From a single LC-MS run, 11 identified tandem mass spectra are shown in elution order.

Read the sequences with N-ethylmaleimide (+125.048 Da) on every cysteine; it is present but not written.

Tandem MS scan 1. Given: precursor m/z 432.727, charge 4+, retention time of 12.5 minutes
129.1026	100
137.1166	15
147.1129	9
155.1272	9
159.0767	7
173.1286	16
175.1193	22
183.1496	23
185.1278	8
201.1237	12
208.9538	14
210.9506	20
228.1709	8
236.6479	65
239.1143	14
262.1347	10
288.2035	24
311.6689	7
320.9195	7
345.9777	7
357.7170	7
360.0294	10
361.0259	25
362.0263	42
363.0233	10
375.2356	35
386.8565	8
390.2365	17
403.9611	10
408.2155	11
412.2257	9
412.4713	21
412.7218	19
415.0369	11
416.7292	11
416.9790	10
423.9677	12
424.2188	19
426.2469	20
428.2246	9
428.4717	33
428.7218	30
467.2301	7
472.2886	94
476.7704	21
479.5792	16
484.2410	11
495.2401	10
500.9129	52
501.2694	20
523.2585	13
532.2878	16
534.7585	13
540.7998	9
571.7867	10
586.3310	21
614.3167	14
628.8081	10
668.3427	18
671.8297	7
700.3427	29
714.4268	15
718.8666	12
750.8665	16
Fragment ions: y1 +R 175.1193; y2 +L 288.2035; y3 +S 375.2356; y4 +P 472.2886; y4²⁺ 236.6479; y5 +N 586.3310; y6 +K 714.4268; y6²⁺ 357.7170; y7²⁺ +H 426.2469; y8²⁺ +T 476.7704; y9²⁺ +Q 540.7998; y10²⁺ +M(ox) 614.3167; y11²⁺ +D 671.8297; y12²⁺ +G 700.3427; y12³⁺ 467.2301; y13²⁺ +T 750.8665; y13³⁺ 500.9129; b2 +KV 228.1709; b5 +TGD 501.2694; b10²⁺ 571.7867; b11²⁺ +N 628.8081; y9-NH3²⁺ 532.2878; y12-CH4SO²⁺ 668.3427; y13-CH4SO²⁺ 718.8666; b5-NH3 484.2410; precursor-CH4SO⁴⁺ 416.7292; precursor-H2O⁴⁺ 428.2246; precursor-NH3⁴⁺ 428.4717; internal TG 159.0767; internal VT-CO 173.1286; internal VT 201.1237; internal TH 239.1143; precursor-CH4SO⁴⁺ 13C 416.9790; precursor-NH3⁴⁺ 13C 428.7218
Sequences that fit:
  KVTGDM(ox)QTHKNPSLR - 0.99
Residues whose order the peaks leave open: K1-V2

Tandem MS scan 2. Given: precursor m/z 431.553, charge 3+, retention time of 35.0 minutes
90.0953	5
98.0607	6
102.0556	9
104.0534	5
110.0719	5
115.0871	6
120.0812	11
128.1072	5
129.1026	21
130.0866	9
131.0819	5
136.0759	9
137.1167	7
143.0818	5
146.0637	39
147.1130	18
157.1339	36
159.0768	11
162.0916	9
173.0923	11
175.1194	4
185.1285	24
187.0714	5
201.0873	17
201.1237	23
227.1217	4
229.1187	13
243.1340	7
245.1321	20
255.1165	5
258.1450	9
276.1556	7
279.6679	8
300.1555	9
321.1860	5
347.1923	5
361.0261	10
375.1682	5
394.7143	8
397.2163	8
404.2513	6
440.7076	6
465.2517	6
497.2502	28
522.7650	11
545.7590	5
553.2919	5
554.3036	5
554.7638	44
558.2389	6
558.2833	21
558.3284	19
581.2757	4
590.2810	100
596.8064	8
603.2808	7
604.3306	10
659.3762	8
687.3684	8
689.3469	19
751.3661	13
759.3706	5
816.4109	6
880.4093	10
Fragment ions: y1 +K 147.1130; y2 +E 276.1556; y3 +K 404.2513; y5 +AE 604.3306; y6 +M(ox) 751.3661; y7 +E 880.4093; y7²⁺ 440.7076; y8²⁺ +L 497.2502; y9²⁺ +D 554.7638; y10²⁺ +A 590.2810; b2 +IA 185.1285; b3 +D 300.1555; y1-H2O 129.1026; y1-NH3 130.0866; y2-H2O 258.1450; y6-CH4SO 687.3684; y7-CH4SO 816.4109; y8-CH4SO²⁺ 465.2517; y9-CH4SO²⁺ 522.7650; y9-H2O²⁺ 545.7590; y10-CH4SO²⁺ 558.2833; y10-H2O²⁺ 581.2757; a2 157.1339; internal AD-CO 159.0768; internal AE-CO 173.0923; internal AD 187.0714; internal AE 201.0873; internal DL-CO 201.1237; internal DL 229.1187; internal LE 243.1340; imm E 102.0556; imm M 104.0534
Sequences that fit:
  IADLEM(ox)AEKEK - 0.99
Residues whose order the peaks leave open: A7-E8

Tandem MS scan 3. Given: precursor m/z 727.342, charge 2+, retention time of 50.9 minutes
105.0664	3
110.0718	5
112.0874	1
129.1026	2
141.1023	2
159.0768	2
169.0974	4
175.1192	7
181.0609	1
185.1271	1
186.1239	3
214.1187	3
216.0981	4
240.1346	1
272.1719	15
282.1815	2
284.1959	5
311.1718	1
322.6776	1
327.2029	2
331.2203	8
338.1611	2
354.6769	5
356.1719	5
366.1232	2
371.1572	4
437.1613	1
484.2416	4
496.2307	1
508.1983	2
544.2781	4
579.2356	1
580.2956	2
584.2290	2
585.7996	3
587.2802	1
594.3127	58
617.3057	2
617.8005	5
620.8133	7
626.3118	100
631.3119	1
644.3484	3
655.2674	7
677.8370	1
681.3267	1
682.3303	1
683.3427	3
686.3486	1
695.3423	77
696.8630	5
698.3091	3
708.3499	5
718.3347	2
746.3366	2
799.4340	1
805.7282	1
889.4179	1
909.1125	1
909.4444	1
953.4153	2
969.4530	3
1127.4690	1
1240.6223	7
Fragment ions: y1 +R 175.1192; y2 +R 331.2203; y5 +M(ox)TE 708.3499; y10²⁺ 626.3118; b4 371.1572; b5 +I 484.2416; b6 +F 631.3119; b7 +D 746.3366; y5-CH4SO 644.3484; y7-NH3 953.4153; y10-CH4SO²⁺ 594.3127; y10-H2O²⁺ 617.3057; y10-NH3²⁺ 617.8005; precursor-CH4SO²⁺ 695.3423; precursor-H2O²⁺ 718.3347; internal PAI 282.1815; internal PAIFD 544.2781; imm R-NH3 112.0874
Sequences that fit:
  SDPAIFDM(ox)TERR - 0.99
Residues whose order the peaks leave open: S1-D2, P3-A4, M8-E10

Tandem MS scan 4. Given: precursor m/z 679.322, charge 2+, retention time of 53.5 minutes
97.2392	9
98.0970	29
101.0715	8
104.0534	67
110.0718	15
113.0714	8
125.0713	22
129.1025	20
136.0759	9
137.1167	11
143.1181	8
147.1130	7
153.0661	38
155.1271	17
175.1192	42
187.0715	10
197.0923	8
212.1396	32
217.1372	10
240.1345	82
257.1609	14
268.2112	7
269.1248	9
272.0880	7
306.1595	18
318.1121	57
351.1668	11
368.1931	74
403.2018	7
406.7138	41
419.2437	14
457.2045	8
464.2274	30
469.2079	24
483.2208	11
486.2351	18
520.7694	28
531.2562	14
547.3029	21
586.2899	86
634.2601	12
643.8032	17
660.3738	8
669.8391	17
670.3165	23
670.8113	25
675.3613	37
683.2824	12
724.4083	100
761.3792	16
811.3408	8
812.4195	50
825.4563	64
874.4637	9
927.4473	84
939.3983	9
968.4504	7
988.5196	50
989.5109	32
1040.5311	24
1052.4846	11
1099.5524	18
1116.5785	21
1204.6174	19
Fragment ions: y1 +R 175.1192; y2 +M 306.1595; y3 +L 419.2437; y4 +Q 547.3029; y5 +Q 675.3613; y6 +H 812.4195; y6²⁺ 406.7138; y7 +D 927.4473; y7²⁺ 464.2274; y8 +I 1040.5311; y8²⁺ 520.7694; y9²⁺ +M 586.2899; y10²⁺ +D 643.8032; b2 +AD 187.0715; b3 +M 318.1121; b6 +IDH 683.2824; b7 +Q 811.3408; b8 +Q 939.3983; b9 +L 1052.4846; precursor-H2O²⁺ 670.3165; precursor-NH3²⁺ 670.8113; imm Q 101.0715; imm M 104.0534; imm H 110.0718
Sequences that fit:
  ADMIDHQQLMR - 0.99
Residues whose order the peaks leave open: none

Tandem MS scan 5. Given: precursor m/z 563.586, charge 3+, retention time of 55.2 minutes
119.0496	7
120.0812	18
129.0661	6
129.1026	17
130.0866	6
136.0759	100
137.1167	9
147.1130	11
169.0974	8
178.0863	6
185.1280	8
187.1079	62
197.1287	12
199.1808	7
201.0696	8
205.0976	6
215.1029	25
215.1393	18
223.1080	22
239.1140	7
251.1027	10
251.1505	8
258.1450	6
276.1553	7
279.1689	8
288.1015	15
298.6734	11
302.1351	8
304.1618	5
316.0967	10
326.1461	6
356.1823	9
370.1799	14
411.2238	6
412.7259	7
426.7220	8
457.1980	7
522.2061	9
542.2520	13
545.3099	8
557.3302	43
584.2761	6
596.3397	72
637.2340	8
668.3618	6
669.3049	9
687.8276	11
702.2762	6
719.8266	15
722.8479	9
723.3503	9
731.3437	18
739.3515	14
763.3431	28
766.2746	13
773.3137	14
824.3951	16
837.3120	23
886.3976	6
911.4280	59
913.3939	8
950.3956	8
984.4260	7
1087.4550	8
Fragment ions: y1 +K 147.1130; y3 +CM(ox) 522.2061; y4 +D 637.2340; y5 +E 766.2746; y6 +A 837.3120; y7 +L 950.3956; y8 +H 1087.4550; y10²⁺ +HL 669.3049; y11²⁺ +T 719.8266; y12²⁺ +S 763.3431; b2 +YS 251.1027; b6 739.3515; b6²⁺ 370.1799; b7²⁺ +L 426.7220; b10²⁺ +AED 584.2761; y1-H2O 129.1026; y1-NH3 130.0866; y5-CH4SO 702.2762; y6-CH4SO 773.3137; y7-CH4SO 886.3976; y11-CH4SO²⁺ 687.8276; y12-CH4SO²⁺ 731.3437; a2 223.1080; precursor-CH4SO³⁺ 542.2520; internal STH 326.1461; imm Y 136.0759
Sequences that fit:
  YSTHLHLAEDCM(ox)K - 0.99
Residues whose order the peaks leave open: H4-L5, C11-M12

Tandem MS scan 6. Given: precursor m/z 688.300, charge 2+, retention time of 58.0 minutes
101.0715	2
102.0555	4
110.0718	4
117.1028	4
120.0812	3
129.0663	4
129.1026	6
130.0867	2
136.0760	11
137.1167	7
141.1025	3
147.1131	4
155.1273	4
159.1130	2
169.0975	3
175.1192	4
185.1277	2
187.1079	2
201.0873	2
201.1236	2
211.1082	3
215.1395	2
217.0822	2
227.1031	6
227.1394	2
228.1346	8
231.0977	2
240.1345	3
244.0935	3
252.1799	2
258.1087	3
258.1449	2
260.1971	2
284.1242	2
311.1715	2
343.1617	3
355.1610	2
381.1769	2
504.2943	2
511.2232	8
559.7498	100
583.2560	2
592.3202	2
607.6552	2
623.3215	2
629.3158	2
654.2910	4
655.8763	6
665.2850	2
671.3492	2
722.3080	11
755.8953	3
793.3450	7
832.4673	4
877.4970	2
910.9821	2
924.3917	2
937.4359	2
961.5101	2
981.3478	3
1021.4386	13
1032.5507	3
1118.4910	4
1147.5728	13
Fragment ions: y1 +R 175.1192; y7 665.2850; y8 +G 722.3080; y9 +A 793.3450; y10 +M 924.3917; y11 +P 1021.4386; y11²⁺ 511.2232; y12 +P 1118.4910; y12²⁺ 559.7498; b2 +AG 129.0663; b3 +E 258.1087; b4 +P 355.1610; b6 +PM 583.2560; b7 +A 654.2910; a2 101.0715; internal EP 227.1031; internal GEP 284.1242; internal GEPP 381.1769; imm E 102.0555
Sequences that fit:
  AGEPPMAGGGMGMGR - 0.99
Residues whose order the peaks leave open: A1-G2, G9-G14

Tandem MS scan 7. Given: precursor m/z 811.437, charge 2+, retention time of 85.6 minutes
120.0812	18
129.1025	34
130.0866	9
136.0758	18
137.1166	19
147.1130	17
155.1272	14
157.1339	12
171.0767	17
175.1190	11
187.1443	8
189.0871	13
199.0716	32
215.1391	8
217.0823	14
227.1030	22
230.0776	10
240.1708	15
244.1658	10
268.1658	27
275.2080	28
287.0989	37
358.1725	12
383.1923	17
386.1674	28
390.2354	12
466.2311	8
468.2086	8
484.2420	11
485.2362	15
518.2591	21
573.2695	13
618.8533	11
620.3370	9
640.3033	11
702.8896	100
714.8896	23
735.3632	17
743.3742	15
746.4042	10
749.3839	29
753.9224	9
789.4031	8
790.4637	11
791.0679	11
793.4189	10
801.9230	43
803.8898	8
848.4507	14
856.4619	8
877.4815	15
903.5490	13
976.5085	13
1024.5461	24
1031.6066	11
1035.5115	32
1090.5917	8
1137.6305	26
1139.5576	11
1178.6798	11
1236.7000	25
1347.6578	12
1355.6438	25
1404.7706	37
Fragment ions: y1 +K 147.1130; y2 +K 275.2080; y3 +D 390.2354; y6 +PFD 749.3839; y7 +K 877.4815; y8 +F 1024.5461; y9 +L 1137.6305; y10 +V 1236.7000; y10²⁺ 618.8533; y13²⁺ +NGV 753.9224; b2 +DN 230.0776; b3 +G 287.0989; b4 +V 386.1674; b5 +V 485.2362; b12 1347.6578; y1-H2O 129.1025; y1-NH3 130.0866; b5-NH3 468.2086; b8-NH3 856.4619; a4 358.1725; imm F 120.0812
Sequences that fit:
  DNGVVLFKPFDDKK - 0.99
Residues whose order the peaks leave open: P9-D11

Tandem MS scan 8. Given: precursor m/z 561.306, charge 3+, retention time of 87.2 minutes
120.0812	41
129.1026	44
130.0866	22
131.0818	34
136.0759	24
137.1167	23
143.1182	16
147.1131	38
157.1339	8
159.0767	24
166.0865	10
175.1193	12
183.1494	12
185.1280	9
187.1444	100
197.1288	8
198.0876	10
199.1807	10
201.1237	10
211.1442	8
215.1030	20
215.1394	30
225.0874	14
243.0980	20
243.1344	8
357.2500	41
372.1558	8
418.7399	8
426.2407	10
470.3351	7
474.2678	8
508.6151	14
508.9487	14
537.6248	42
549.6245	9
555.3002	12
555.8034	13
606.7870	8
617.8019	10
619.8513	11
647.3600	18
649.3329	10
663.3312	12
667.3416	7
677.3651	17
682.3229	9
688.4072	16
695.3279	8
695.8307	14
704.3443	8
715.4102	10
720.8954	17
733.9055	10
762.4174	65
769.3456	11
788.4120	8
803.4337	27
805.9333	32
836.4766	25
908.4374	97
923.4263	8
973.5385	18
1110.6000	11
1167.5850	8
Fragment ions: y1 +K 147.1131; y3 +PI 357.2500; y4 +L 470.3351; y6 +SM 688.4072; y7 +D 803.4337; y9 +GL 973.5385; y10 +H 1110.6000; y10²⁺ 555.8034; y11²⁺ +K 619.8513; y12²⁺ +D 677.3651; y13²⁺ +L 733.9055; y14²⁺ +G 762.4174; y14³⁺ 508.6151; y15²⁺ +S 805.9333; y15³⁺ 537.6248; b2 +AS 159.0767; b12²⁺ 606.7870; b13²⁺ +L 663.3312; y1-H2O 129.1026; y1-NH3 130.0866; b3-H2O 198.0876; a2 131.0818; precursor-H2O³⁺ 555.3002; y14³⁺ 13C 508.9487
Sequences that fit:
  ASGLDKHGLDSMLPIK - 0.99
Residues whose order the peaks leave open: G8-L9, S11-M12, P14-I15

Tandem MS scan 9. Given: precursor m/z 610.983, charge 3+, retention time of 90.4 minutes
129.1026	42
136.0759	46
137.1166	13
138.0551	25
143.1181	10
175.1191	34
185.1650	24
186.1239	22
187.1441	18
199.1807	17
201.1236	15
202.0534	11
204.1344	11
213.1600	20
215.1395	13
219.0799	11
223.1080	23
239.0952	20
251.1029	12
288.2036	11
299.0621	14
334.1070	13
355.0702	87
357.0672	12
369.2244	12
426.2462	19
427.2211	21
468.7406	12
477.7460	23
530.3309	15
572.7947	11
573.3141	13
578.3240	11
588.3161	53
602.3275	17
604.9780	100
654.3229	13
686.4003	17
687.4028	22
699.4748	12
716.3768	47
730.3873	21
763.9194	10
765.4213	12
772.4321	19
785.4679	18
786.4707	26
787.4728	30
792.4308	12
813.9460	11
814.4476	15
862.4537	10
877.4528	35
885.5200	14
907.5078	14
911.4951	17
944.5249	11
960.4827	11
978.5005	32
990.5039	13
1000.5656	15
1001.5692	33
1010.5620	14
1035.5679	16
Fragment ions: y1 +R 175.1191; y5 602.3275; y6 +Q 730.3873; y7 +F 877.4528; y8 +T 978.5005; b6 716.3768; b7²⁺ +H 427.2211; b8²⁺ +T 477.7460; y8-H2O 960.4827; b8-H2O²⁺ 468.7406; precursor-H2O³⁺ 604.9780
Sequences that fit:
  RLESVMHTFQNAIER - 0.90
Residues whose order the peaks leave open: R1-M6, N11-E14

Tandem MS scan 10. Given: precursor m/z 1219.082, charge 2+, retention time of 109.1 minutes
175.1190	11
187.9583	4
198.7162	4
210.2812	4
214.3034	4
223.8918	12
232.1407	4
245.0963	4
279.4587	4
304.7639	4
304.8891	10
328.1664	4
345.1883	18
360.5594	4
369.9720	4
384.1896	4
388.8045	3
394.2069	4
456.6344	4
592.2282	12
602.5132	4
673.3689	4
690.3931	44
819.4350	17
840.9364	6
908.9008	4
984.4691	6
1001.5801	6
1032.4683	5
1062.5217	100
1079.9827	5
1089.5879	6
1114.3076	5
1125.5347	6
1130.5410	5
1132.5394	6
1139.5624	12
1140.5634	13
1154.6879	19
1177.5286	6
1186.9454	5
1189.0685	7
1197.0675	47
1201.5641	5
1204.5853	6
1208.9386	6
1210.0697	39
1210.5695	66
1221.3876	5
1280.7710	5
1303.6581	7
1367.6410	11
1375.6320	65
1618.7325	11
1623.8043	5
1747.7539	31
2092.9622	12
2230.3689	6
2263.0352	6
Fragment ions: y1 +R 175.1190; y2 +G 232.1407; y6 690.3931; y7 +E 819.4350; y9 +NE 1062.5217; b3 +TSR 345.1883; b11 1375.6320; b14 +NEE 1747.7539; b19 2263.0352; y6-NH3 673.3689; precursor-H2O²⁺ 1210.0697; precursor-NH3²⁺ 1210.5695
Sequences that fit:
  TSRPNTCVIYDNEEPFTIGR - 0.90
Residues whose order the peaks leave open: T1-R3, P4-D11, N12-E13, P15-I18

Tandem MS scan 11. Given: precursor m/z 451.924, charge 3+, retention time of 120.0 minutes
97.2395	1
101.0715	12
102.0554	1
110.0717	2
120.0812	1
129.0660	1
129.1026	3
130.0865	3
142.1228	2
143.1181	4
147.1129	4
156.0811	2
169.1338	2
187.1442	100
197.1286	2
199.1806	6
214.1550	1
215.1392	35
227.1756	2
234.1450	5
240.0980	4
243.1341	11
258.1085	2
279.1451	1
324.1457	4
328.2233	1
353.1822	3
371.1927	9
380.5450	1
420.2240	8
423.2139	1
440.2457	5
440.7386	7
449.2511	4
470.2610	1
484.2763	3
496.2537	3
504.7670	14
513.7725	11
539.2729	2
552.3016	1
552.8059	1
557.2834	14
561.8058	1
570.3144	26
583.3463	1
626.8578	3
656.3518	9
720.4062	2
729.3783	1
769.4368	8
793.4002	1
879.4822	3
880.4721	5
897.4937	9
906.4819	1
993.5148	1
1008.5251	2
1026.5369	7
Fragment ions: y1 +K 147.1129; y2 +S 234.1450; y3 +W 420.2240; y4 +H 557.2834; y4²⁺ 279.1451; y5 +V 656.3518; y6 +L 769.4368; y7 +Q 897.4937; y7²⁺ 449.2511; y8 +E 1026.5369; y8²⁺ 513.7725; y9²⁺ +I 570.3144; y9³⁺ 380.5450; y10²⁺ +L 626.8578; b2 +TL 215.1392; b3 +I 328.2233; y1-H2O 129.1026; y1-NH3 130.0865; y4-H2O 539.2729; y7-H2O 879.4822; y7-NH3 880.4721; y7-H2O²⁺ 440.2457; y7-NH3²⁺ 440.7386; y8-H2O 1008.5251; y8-H2O²⁺ 504.7670; y9-NH3²⁺ 561.8058; b2-H2O 197.1286; b9-NH3²⁺ 552.3016; a2 187.1442; internal LI-CO 199.1806; internal LI 227.1756; internal EQ-H2O 240.0980; internal IE 243.1341; internal EQ 258.1085; internal HW 324.1457; internal IEQ-H2O 353.1822; internal IEQ 371.1927; internal VHW 423.2139; internal EQLV 470.2610; internal LIEQ 484.2763; imm Q 101.0715; imm E 102.0554; imm H 110.0717; b9-NH3²⁺ 13C 552.8059
Sequences that fit:
  TLIEQLVHWSK - 0.99
Residues whose order the peaks leave open: none

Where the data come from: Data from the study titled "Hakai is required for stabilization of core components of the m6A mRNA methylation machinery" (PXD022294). Taxon: Drosophila melanogaster. Conditions of this sample: strain: S2R+; material: cells; silac mix: Hakai knockdown (heavy) vs lacZ control knockdown (light), forward. The digestion used trypsin. Instrument: Q Exactive Plus; fragmentation: HCD.